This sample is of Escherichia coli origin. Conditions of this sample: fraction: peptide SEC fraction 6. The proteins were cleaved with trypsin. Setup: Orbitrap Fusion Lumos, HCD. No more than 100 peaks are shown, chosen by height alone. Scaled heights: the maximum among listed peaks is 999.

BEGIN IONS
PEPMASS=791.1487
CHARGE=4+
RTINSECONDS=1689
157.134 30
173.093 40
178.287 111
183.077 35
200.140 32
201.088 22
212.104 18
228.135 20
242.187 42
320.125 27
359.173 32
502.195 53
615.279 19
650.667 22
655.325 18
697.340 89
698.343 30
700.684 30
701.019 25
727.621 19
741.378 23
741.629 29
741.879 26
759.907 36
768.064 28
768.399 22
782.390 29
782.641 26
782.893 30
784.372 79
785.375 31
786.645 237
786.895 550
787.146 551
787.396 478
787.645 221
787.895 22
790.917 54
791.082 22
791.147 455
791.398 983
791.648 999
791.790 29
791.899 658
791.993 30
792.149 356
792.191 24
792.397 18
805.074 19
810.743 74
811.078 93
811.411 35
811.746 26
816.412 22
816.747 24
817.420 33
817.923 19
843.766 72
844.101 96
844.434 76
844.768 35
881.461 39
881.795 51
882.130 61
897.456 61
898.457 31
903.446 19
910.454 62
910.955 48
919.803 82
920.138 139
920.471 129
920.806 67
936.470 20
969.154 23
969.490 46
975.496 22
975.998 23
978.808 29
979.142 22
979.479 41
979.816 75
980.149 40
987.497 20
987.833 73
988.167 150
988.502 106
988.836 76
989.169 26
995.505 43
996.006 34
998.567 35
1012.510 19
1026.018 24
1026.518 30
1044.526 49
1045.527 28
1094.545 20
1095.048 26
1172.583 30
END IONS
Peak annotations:
697.340,y6
784.372,y7 +S
897.456,y8 +L
1044.526,y9 +F
1172.583,y10 +Q
655.325,y11^2 +H
1026.018,y18^2
1094.545,y19^2 +H
810.743,y21^3 +EL
843.766,y22^3 +V
881.461,y23^3 +L
919.803,y24^3 +D
987.833,y26^3 +GF
201.088,b2 +EA
995.505,b18^2
183.077,b2-H2O
502.195,b5-H2O
615.279,b6-H2O
173.093,a2
786.645,p-H2O^4
786.895,p-NH3^4
791.147,p^4
320.125,internal GFD
698.343,y6 13C
785.375,y7 13C
787.146,p-NH3^4 13C
787.396,p-NH3^4 13C2
787.645,p-NH3^4 13C3
791.398,p^4 13C
791.648,p^4 13C2
791.899,p^4 13C3
811.078,y21^3 13C
811.411,y21^3 13C2
811.746,y21^3 13C3
844.101,y22^3 13C
844.434,y22^3 13C2
844.768,y22^3 13C3
881.795,y23^3 13C
882.130,y23^3 13C2
898.457,y8 13C
920.138,y24^3 13C
920.471,y24^3 13C2
920.806,y24^3 13C3
988.167,y26^3 13C
988.502,y26^3 13C2
988.836,y26^3 13C3
996.006,b18^2 13C
1026.518,y18^2 13C
1045.527,y9 13C
1095.048,y19^2 13C
Putative IDs:
- EAGFDLVELHSAHGYLLHQFLSPSSNHR: 99%
Modified residues: none
Molecular formula: C142H209N41O42
Precursor mass error: +5.6 ppm
Share of listed intensity explained: 80%
Backbone bonds with an ion: 13 of 27
Organism: Escherichia coli